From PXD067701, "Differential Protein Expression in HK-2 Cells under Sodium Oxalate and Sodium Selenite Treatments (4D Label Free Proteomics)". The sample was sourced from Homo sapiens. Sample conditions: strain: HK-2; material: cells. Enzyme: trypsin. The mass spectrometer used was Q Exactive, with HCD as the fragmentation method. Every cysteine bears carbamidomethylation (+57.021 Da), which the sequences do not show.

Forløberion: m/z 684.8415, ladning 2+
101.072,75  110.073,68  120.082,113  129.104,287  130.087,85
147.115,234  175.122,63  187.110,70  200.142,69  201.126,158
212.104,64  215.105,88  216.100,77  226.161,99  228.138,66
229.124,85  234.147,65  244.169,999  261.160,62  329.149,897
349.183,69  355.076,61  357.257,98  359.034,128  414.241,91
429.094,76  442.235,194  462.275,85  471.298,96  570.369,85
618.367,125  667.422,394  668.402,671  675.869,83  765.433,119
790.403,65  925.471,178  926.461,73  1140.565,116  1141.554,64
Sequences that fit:
1. EVSQCFGVLSSR (0.98)
Mods: only the fixed ones
Elemental formula: C57H93N17O20S
Error: +13.2 ppm
Backbone bonds with an ion: 6 of 11
Source protein: DNA damage-binding protein 1 (DDB1, Q16531)
Location: 728-739
Species: Homo sapiens
Observed mass: 1367.668 Da
Peptide ends: one end was not made by the enzyme
Labelled peaks: 101.07 [immonium Q], 120.08 [immonium F], 175.12 [y1], 201.13 [a2], 229.12 [b2], 462.28 [y4], 618.37 [y6], 765.43 [y7], 925.47 [y8], 1140.57 [y10]